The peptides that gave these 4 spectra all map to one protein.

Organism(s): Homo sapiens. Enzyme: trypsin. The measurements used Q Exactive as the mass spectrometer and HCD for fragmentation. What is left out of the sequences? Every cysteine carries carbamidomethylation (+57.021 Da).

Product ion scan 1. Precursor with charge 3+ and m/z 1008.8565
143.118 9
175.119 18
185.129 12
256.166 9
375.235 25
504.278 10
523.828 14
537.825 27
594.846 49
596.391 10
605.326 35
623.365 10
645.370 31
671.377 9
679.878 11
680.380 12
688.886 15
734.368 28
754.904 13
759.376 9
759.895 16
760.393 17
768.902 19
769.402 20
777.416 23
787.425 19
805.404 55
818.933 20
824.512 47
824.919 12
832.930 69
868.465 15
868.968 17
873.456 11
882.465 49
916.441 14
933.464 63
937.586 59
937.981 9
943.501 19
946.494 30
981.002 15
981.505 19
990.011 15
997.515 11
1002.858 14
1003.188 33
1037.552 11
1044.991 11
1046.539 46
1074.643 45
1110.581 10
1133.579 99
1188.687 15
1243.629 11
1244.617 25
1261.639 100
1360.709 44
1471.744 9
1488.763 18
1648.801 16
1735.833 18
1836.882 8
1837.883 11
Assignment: LAAALRVELHNTSCQVQSLQAETESLR, probability 99%
Marked peaks:
mz,ion
1261.64,y11
1133.58,y10
832.93,b15++
933.46,y8
937.59,b9
805.40,y7
882.47,b16++
594.85,b11++
1046.54,y9
1074.64,b10
1360.71,y12
605.33,y5
1003.19,prec-NH3+++
645.37,b12++
946.49,b17++
734.37,y6
537.83,b10++
375.24,y3
1244.62,y11-NH3
769.40,b14++ M+1
768.90,b14++
981.51,b18-NH3++
1735.83,y15
175.12,y1
1488.76,y13
760.39,b14-NH3++
759.90,b14-H2O++
1648.80,y14
990.01,b18++
688.89,b13++
1188.69,b11
981.00,b18-H2O++
916.44,y8-NH3
1002.86,prec-H2O+++
185.13,b2
680.38,b13-NH3++
1837.88,y16 M+1
1037.55,b19-H2O++
679.88,b13-H2O++
873.46,b16-H2O++
1243.63,y11-H2O
504.28,y4
596.39,b6
1110.58,b20++
256.17,b3
1471.74,y13-NH3
937.98,b17-NH3++
1836.88,y16

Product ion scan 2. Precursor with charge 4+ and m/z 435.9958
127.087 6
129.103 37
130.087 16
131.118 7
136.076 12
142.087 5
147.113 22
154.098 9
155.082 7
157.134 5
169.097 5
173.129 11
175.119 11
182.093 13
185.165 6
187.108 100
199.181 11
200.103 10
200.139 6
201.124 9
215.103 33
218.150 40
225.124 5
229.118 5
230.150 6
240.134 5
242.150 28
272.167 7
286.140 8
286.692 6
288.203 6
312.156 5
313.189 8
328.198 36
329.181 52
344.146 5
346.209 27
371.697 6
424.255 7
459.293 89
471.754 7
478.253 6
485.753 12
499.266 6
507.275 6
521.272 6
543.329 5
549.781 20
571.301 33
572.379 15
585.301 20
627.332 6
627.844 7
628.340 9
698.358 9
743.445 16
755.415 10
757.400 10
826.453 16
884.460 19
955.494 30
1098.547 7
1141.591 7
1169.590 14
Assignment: DVEKNRVEAGALLQAK, probability 99%
Marked peaks:
mz,ion
187.11,a2
459.29,y4
329.18,y3-NH3
218.15,y2
129.10,y1-H2O
328.20,y3-H2O
215.10,b2
242.15,int. LQ
346.21,y3
147.11,y1
585.30,b11++
549.78,b10++
130.09,y1-NH3
572.38,y5
1169.59,b11
485.75,b8++
200.10,int. QA
201.12,y2-NH3
313.19,int. LQA
1098.55,b10
1141.59,a11
286.69,y5++
230.15,y4++
200.14,y2-H2O
371.70,b6++
521.27,b9++
499.27,int. NRVE
344.15,b3
229.12,int. VE

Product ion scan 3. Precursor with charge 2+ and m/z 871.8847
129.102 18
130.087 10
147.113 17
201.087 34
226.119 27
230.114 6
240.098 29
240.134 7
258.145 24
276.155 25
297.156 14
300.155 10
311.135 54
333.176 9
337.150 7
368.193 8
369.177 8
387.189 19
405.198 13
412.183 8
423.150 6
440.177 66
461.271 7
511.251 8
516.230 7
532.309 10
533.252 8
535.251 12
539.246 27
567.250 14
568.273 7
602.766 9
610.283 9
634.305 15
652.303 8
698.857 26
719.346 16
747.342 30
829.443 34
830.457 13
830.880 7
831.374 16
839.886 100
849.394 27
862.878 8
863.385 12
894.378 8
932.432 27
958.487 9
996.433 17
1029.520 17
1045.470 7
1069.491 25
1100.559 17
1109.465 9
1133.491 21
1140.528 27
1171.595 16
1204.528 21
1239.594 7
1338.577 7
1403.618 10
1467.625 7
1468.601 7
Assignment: (-17.03)-QQAEVAHM(+15.99)SQTQEEK, probability 99%
Marked peaks:
mz,ion
839.89,prec-CH4SO++
440.18,b4
311.14,b3
201.09,int. AE
747.34,b7
240.10,b2
539.25,b5
849.39,y7
932.43,y8-CH4SO
1140.53,y10-CH4SO
1069.49,y9-CH4SO
276.16,y2
258.15,y2-H2O
1204.53,y10
1133.49,y9
387.19,y3-H2O
129.10,y1-H2O
147.11,y1
996.43,y8
719.35,a7
634.31,y5
567.25,y9++
405.20,y3
863.39,prec-H2O++ M+1
535.25,y9-CH4SO++
130.09,y1-NH3
1403.62,b13-CH4SO
300.16,int. AEV
610.28,b6
602.77,y10++
1109.47,b10
894.38,b8
533.25,y4
412.18,a4
862.88,prec-H2O++
652.30,y11++
511.25,a5
1467.63,b13
1239.59,y11-CH4SO
516.23,y4-NH3
1045.47,b10-CH4SO
1338.58,b12
423.15,b4-NH3
230.11,int. QT

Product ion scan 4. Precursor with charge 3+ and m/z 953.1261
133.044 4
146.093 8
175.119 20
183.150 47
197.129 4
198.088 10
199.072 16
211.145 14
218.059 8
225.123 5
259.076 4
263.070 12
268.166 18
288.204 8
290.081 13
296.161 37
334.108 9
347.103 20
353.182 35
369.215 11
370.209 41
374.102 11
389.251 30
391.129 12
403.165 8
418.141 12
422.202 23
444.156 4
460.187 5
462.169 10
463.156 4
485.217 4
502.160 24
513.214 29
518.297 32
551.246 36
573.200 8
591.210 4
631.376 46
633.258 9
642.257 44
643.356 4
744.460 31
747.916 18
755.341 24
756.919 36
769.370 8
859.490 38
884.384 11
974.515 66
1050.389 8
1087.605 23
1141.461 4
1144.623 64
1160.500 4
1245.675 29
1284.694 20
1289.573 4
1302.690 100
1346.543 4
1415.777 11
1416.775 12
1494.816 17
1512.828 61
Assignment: (-17.03)-QLAGCELEQM(+15.99)DAPIGTGLDDILETIR, probability 99%
Marked peaks:
mz,ion
1302.69,y12
974.52,y8
1144.62,y10
1512.83,y14
183.15,int. PI-CO
631.38,y5
642.26,b6
859.49,y7
296.16,b3
756.92,y14++
353.18,b4
518.30,y4
744.46,y6
389.25,y3
513.21,b5
1245.68,y11
755.34,b7
1087.61,y9
347.10,int. GCE
175.12,y1
747.92,y14-H2O++
268.17,a3
1494.82,y14-H2O
211.15,int. PI
290.08,int. CE
1416.78,y13 M+1
391.13,int. QM(+15.99)D
418.14,int. AGCE
263.07,int. M(+15.99)D
1415.78,y13
884.38,b8
369.22,int. PIGT
462.17,int. QM(+15.99)DA
334.11,int. M(+15.99)DA
403.17,int. CEL
218.06,int. GC
288.20,y2
225.12,b2
460.19,int. GCEL
485.22,a5
133.04,imm C(cam)
1141.46,b10-H2O
197.13,a2

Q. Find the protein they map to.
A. Phakinin (BFSP2, Q13515).

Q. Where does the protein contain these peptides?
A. QLAGCELEQMDAPIGTGLDDILETIR (251-276), DVEKNRVEAGALLQAK (282-297), QQAEVAHMSQTQEEK (298-312), LAAALRVELHNTSCQVQSLQAETESLR (313-339).

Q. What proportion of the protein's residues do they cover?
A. The protein has 415 residues and they cover 84 of them (20%).